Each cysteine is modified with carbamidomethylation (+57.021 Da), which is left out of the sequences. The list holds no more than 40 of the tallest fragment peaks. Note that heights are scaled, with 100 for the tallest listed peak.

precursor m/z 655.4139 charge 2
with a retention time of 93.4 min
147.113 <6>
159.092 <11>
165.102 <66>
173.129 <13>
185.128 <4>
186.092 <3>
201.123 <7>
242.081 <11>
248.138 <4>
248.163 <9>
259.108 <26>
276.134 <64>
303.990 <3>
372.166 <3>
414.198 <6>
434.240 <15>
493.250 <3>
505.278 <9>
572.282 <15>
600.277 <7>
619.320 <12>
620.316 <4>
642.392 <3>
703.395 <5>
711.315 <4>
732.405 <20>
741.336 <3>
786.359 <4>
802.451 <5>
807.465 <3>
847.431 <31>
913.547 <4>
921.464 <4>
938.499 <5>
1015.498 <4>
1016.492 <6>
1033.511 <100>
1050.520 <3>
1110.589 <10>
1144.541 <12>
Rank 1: ALVLGTLSAPLVR (0.85)
Precursor mass error: +0.2 ppm
Explained intensity: 2%
Bond coverage: 3 of 12
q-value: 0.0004
Measured neutral mass: 1308.813 Da
Fragment matches: {"642.392": "y6", "913.547": "y9", "185.128": "b2"}
Likely co-fragmented peptide: FQWDLNAWTK/2 at m/z 654.82, with y1 147.113, b2 276.134, y3 434.240, y4 505.278, y5 619.320, y6 732.405, y7 847.431, y8 1033.511

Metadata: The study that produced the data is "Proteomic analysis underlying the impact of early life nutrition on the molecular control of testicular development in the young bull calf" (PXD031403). Sample organism: Bos taurus. Peptides were generated by digestion with trypsin. Spectra were recorded on Q Exactive using HCD fragmentation.